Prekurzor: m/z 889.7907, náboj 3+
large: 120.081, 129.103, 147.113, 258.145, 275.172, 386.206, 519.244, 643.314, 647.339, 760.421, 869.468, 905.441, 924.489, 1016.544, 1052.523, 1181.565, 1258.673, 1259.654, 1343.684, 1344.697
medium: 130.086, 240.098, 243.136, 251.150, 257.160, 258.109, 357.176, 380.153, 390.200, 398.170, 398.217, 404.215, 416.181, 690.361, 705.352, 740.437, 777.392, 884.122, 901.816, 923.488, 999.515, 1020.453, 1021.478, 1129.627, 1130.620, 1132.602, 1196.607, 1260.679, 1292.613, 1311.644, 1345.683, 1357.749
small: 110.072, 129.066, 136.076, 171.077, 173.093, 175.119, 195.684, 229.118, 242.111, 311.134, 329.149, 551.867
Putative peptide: KLQQELEFLEVQEEYIKDEQK via the M+1 peak
Confidence: fairly high, 90%
Modified residues: none; Theoretical neutral mass: 2665.3487 Da; Share of listed intensity explained: 62%; Backbone bonds with an ion: 15 of 20; Measured neutral mass: 2666.350 Da (M+1 peak); Residues whose order the peaks leave open: K1-L6
Fragment ions:
| m/z | ion |
|---|---|
| 120.081 | immonium F |
| 129.103 | y1-H2O+ |
| 130.086 | y1-NH3+ |
| 136.076 | immonium Y |
| 147.113 | y1+ |
| 229.118 | internal EV |
| 240.098 | internal QE-H2O |
| 243.136 | internal EL |
| 257.160 | y2-H2O+ |
| 258.109 | internal QE |
| 258.145 | y2-NH3+ |
| 275.172 | y2+ |
| 357.176 | internal EVQ |
| 386.206 | y3-H2O+ |
| 404.215 | y3+ |
| 519.244 | y4+ |
| 647.339 | y5+ |
| 740.437 | b6+ |
| 760.421 | y6+ |
| 869.468 | b7+ |
| 923.488 | y7+ |
| 924.489 | y7+ 13C |
| 999.515 | b8-NH3+ |
| 1016.544 | b8+ |
| 1052.523 | y8+ |
| 1129.627 | b9+ |
| 1181.565 | y9+ |
| 1196.607 | b19++ |
| 1258.673 | b10+ |
| 1292.613 | y10-NH3+ |
| 1357.749 | b11+ |

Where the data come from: Organism(s): Homo sapiens. The proteins underwent trypsin digestion. Fragmentation type: HCD.